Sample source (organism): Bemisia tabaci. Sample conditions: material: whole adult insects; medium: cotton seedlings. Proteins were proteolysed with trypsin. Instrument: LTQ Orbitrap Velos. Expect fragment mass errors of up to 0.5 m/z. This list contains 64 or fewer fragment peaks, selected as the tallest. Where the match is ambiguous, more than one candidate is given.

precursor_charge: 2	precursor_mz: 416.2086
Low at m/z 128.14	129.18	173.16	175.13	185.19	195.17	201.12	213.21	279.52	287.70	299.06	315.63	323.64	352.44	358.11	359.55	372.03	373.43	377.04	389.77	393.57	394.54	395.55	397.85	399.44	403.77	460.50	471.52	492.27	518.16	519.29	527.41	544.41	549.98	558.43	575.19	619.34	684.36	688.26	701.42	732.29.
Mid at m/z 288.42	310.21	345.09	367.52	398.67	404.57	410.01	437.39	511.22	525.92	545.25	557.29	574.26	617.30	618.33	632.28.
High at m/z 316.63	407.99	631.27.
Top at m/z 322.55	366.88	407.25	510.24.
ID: VTGHDFR [confident, 99%]
Molecular formula: C36H54N12O11 | Monoisotopic mass: 830.4035 Da | Mass error: -1.0 ppm | Matched intensity: 45% | Bonds covered: 6 of 6 | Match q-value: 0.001 | Precursor neutral mass: 830.403 Da | Order not fixed by the main ion series: none
Peaks accounted for: 175.13 is y1+, 437.39 is y3+, 574.26 is y4+, 631.27 is y5+, 316.63 is y5++, 732.29 is y6+, 366.88 is y6++, 201.12 is b2+, 510.24 is b5+, 557.29 is y4-NH3+, 492.27 is b5-H2O+, 173.16 is a2+, 407.25 is prec-H2O++, 511.22 is b5+ isotope, 558.43 is y4-NH3+ isotope, 575.19 is y4+ isotope, 632.28 is y5+ isotope